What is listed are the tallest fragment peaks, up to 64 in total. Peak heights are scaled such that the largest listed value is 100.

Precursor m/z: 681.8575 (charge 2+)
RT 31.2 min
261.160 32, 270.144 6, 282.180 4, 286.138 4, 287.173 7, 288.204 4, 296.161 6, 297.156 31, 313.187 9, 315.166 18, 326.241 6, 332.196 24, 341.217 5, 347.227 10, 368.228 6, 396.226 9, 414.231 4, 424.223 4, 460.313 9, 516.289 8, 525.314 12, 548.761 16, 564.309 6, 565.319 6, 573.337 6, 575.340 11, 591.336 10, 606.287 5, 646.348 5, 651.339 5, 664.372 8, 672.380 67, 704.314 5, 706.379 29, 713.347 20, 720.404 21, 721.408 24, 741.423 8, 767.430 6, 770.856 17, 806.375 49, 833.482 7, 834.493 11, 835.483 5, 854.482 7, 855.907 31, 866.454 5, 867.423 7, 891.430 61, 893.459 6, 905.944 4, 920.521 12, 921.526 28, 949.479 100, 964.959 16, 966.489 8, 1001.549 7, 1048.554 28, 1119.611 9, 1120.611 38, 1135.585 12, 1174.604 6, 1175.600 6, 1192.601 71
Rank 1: AVGSVGWMDLTVK - 99%
Mods: none; Elemental formula: C61H99N15O18S; Error: -0.6 ppm; Share of listed intensity explained: 33%; Bond coverage: 8 of 12; From protein: Glyoxalase family protein (MXAN_6707, Q1CXP9); Protein positions: 5-17; Protein's organism: Myxococcus xanthus; Termini: one end was not made by the enzyme; Residues whose order the peaks leave open: A1-V2, G6-W7, T11-K13
Interpreted peaks: 287.173 is a_4; 297.156 is b_4-H2O; 315.166 is b_4; 347.227 is y_3; 396.226 is b_5-H2O; 414.231 is b_5; 460.313 is y_4; 575.340 is y_5; 706.379 is y_6; 949.479 is y_8; 1048.554 is y_9; 1135.585 is y_10; 1192.601 is y_11

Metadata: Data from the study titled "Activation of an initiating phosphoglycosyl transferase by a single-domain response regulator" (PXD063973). Sample from Myxococcus xanthus DK 1622. Cells grown exponentially in 1% CTT broth; whole-cell SLS lysis, trypsin digest and DIA, or biotin labelling, streptavidin pull-down and on-bead digest with DDA; nanoLC C18, Orbitrap Exploris 480, HCD. The protease here was trypsin. Spectra were acquired by HCD fragmentation; the instrument was Orbitrap Exploris 480.